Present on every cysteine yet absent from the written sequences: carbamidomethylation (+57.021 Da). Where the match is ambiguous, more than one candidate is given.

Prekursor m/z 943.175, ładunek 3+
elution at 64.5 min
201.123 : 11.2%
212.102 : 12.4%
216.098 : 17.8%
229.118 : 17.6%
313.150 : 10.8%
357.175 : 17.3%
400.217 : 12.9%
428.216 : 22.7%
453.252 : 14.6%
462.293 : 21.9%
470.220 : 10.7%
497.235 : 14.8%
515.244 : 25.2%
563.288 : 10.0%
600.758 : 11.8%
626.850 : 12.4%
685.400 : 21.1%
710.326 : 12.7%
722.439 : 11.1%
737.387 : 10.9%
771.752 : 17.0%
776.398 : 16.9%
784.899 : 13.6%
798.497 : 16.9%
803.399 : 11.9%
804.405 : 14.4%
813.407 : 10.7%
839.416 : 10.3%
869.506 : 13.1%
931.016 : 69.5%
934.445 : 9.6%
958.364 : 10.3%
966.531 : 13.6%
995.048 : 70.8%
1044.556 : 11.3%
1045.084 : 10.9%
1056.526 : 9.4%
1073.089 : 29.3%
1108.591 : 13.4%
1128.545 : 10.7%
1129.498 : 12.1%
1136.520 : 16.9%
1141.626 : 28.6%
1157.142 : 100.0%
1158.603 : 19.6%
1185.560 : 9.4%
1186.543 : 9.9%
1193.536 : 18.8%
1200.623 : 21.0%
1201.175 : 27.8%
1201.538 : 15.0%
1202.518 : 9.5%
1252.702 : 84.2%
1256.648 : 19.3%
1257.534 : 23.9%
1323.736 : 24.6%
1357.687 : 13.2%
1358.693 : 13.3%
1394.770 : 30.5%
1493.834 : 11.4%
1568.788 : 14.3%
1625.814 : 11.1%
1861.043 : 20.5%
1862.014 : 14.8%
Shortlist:
1. DLAGASPAGVGAPAGAAVAAPGGKDIPISNVR 90%
Molecular formula: C122H203N37O40
Theoretical neutral mass: 2826.4988 Da
Matched intensity: 55%
Cleavages seen: 15 of 31
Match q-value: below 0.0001
Protein: Tyr recombinase domain-containing protein (100122952, A0A7M7HH37)
Residues: 354-385
Observed mass: 2826.503 Da
Peaks accounted for: 1157.142 y(26)^2+ | 1252.702 y(12) | 995.048 y(22)^2+ | 931.016 y(20)^2+ | 1394.770 y(14) | 1073.089 y(24)^2+ | 515.244 b(6) | 1323.736 y(13) | 428.216 b(5) | 685.400 y(6) | 1861.043 y(20) | 216.098 internal-GAS | 229.118 b(2) | 357.175 b(4) | 798.497 y(7) | 497.235 b(6)-H2O | 966.531 y(21)^2+ | 1108.591 y(25)^2+ | 400.217 a(5) | 626.850 y(12)^2+ | 212.102 internal-PGG | 1493.834 y(15) | 201.123 a(2) | 313.150 internal-GASP | 839.416 b(10)

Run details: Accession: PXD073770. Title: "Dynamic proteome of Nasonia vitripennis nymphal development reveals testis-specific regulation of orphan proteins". The sample was taken from Nasonia vitripennis. The peptides come from proteins digested with trypsin. The experiment used Q Exactive HF as its mass spectrometer.